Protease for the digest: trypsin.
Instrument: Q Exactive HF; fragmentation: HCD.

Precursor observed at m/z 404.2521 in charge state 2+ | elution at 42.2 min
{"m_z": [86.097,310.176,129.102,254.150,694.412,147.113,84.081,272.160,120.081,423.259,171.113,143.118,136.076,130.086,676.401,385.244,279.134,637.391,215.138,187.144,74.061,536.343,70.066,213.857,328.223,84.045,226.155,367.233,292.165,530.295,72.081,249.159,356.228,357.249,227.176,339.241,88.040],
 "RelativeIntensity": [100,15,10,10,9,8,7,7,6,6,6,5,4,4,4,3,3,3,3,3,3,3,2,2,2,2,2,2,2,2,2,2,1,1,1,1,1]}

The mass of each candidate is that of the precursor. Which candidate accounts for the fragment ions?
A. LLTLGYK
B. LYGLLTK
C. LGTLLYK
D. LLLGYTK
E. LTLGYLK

Select C (LGTLLYK).

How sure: confident, 99%
Ion assignments:
ion	m/z
y1	147.113
y2	310.176
y3	423.259
y4	536.343
y5	637.391
y6	694.412
b2	171.113
b3	272.160
b4	385.244
y1-H2O	129.102
y1-NH3	130.086
y2-H2O	292.165
y6-H2O	676.401
b3-H2O	254.150
b4-H2O	367.233
a2	143.118
a4	357.249
int TL-CO	187.144
int TL	215.138
int LL	227.176
int TLL	328.223
immonium T	74.061
immonium K-NH3	84.081
immonium L/I	86.097
immonium Y	136.076